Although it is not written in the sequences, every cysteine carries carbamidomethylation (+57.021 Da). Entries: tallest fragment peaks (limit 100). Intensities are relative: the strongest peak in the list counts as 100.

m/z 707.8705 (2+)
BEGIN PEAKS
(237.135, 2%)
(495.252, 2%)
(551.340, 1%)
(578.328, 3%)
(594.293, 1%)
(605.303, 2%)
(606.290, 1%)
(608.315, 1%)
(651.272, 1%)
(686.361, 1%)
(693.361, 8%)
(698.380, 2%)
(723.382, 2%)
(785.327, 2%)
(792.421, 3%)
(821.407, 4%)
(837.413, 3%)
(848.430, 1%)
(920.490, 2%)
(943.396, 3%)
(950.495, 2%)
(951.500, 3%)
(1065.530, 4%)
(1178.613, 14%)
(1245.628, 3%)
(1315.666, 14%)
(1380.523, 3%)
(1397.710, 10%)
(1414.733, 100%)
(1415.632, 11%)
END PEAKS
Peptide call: VHLDLDVQYQGK [very strong, 99%]
Formula: C63H99N17O20
Precursor error: +0.9 ppm
Share of listed intensity explained: 76%
Observed mass: 1413.726 Da
Order not fixed by the main ion series: Y9-K12
Peak assignments:
mz,ion
1414.733,precursor
1315.666,y11
1178.613,y10
693.361,b6
1065.530,y9
578.328,b5
837.413,y7
792.421,b7
950.495,y8
237.135,b2
495.252,y4
920.490,b8
606.290,y5-17

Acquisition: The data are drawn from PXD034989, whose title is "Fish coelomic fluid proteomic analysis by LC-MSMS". The proteins had been digested by trypsin. The data come from timsTOF Pro.